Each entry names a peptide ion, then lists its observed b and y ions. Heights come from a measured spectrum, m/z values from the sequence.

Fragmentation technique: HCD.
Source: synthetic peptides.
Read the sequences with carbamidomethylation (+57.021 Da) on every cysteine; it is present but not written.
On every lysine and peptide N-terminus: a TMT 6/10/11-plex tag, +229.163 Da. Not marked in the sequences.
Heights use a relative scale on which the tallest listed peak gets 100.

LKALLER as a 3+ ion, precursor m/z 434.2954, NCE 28
175.119 Th / 55.0 [y1],
343.254 Th / 3.0 [b1],
350.760 Th / 7.0 [b2(2+)],
386.278 Th / 9.0 [b3(2+)],
417.246 Th / 3.0 [y3],
442.820 Th / 39.0 [b4(2+)],
479.816 Th / 12.0 [y6(2+)],
499.362 Th / 44.0 [b5(2+)],
530.330 Th / 2.0 [y4],
563.884 Th / 100.0 [b6(2+)],
601.367 Th / 3.0 [y5]

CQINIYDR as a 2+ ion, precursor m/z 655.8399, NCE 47
175.119 Th / 100.0 [y1],
290.146 Th / 6.0 [y2],
390.201 Th / 41.0 [b1],
453.209 Th / 7.0 [y3],
518.259 Th / 70.0 [b2],
566.293 Th / 6.0 [y4],
631.344 Th / 25.0 [b3],
680.336 Th / 6.0 [y5],
745.386 Th / 41.0 [b4],
793.420 Th / 3.0 [y6],
858.471 Th / 3.0 [b5],
921.479 Th / 2.0 [y7],
1136.561 Th / 2.0 [b7]

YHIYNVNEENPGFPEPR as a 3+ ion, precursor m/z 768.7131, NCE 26
175.119 Th / 19.0 [y1],
272.172 Th / 32.0 [y2],
322.192 Th / 23.0 [b3(2+)],
400.208 Th / 33.0 [y7(2+)],
403.724 Th / 16.0 [b4(2+)],
460.745 Th / 88.0 [b5(2+)],
498.267 Th / 57.0 [y4],
510.279 Th / 44.0 [b6(2+)],
530.292 Th / 36.0 [b2],
567.301 Th / 38.0 [b7(2+)],
631.822 Th / 52.0 [b8(2+)],
643.377 Th / 31.0 [b3],
645.336 Th / 16.0 [y5],
696.343 Th / 39.0 [b9(2+)],
702.357 Th / 17.0 [y6],
753.365 Th / 46.0 [b10(2+)],
799.410 Th / 100.0 [y7],
806.440 Th / 22.0 [b4],
830.402 Th / 12.0 [b12(2+)],
913.453 Th / 33.0 [y8],
920.483 Th / 18.0 [b5],
1019.551 Th / 25.0 [b6],
1042.495 Th / 22.0 [y9],
1133.594 Th / 8.0 [b7],
1171.538 Th / 13.0 [y10],
1262.637 Th / 10.0 [b8],
1285.581 Th / 32.0 [y11],
1505.722 Th / 11.0 [b10]

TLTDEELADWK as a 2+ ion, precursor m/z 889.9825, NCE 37
331.218 Th / 36.0 [b1],
376.276 Th / 30.0 [y1],
444.302 Th / 21.0 [b2],
545.350 Th / 12.0 [b3],
562.355 Th / 100.0 [y2],
660.377 Th / 47.0 [b4],
677.382 Th / 17.0 [y3],
748.419 Th / 16.0 [y4],
789.419 Th / 17.0 [b5],
861.503 Th / 13.0 [y5],
918.462 Th / 36.0 [b6],
990.546 Th / 6.0 [y6],
1031.546 Th / 17.0 [b7],
1102.583 Th / 11.0 [b8],
1119.588 Th / 13.0 [y7],
1217.610 Th / 41.0 [b9],
1234.615 Th / 6.0 [y8],
1335.663 Th / 6.0 [y9],
1403.689 Th / 3.0 [b10],
1448.747 Th / 5.0 [y10]